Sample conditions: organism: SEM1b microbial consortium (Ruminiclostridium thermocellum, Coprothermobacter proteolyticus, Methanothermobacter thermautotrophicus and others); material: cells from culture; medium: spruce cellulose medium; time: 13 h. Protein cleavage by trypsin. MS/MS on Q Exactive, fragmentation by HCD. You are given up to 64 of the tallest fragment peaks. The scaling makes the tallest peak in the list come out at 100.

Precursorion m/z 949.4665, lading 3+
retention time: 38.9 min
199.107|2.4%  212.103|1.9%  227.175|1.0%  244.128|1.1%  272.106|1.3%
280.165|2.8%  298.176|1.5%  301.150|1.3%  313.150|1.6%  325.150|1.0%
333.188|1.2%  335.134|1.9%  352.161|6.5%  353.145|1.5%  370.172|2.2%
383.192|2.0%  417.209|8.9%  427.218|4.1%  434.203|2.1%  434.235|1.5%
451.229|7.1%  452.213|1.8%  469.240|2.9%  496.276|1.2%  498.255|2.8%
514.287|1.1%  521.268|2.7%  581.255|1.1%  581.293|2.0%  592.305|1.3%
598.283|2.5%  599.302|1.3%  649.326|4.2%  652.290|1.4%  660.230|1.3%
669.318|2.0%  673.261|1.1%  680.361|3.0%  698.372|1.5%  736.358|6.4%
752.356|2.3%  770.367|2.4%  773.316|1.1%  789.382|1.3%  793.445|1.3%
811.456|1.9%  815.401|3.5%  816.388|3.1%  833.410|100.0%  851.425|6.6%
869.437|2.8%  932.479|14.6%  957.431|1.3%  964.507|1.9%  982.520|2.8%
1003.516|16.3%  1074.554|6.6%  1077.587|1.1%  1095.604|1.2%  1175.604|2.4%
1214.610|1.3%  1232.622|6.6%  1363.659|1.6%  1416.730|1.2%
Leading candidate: GNPTVEATVLLEDGSMGTAAVPSGASTGTR (almost certain)
Modified residues: none | Formula: C117H196N34O46S | Matched intensity: 90% | Bond coverage: 21 of 29 | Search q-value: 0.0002 | Source protein: Enolase (eno, B5Y9E0) | Position in protein: 22-51 | Taxon: Coprothermobacter proteolyticus | Residues the ladder does not order: G1-T4, E12-S15, G28-R30
Fragment matches: PT internal (199.11), NP internal (212.10), LL internal (227.18), TAA internal (244.13), PTV-H2O internal (280.17), PTV internal (298.18), GTAA internal (301.15), NPT internal (313.15), y3 (333.19), b4-H2O (352.16), b4-NH3 (353.15), b4 (370.17), y9++ (417.21), PTVE internal (427.22), y4 (434.24), b5-H2O (451.23), b5-NH3 (452.21), b5 (469.24), PTVEA internal (498.26), y5 (521.27), b6-NH3 (581.26), y6 (592.31), b6 (598.28), PTVEAT internal (599.30), y7 (649.33), b7-NH3 (652.29), b7 (669.32), y8 (736.36), b8-H2O (752.36), b8 (770.37), y9-H2O (815.40), y9-NH3 (816.39), y9 (833.41), b9-H2O (851.43), b9 (869.44), y10 (932.48), b10-H2O (964.51), b10 (982.52), y11 (1003.52), y12 (1074.55), b11-H2O (1077.59), b11 (1095.60), y13 (1175.60), y14-H2O (1214.61), y14 (1232.62), y15 (1363.66)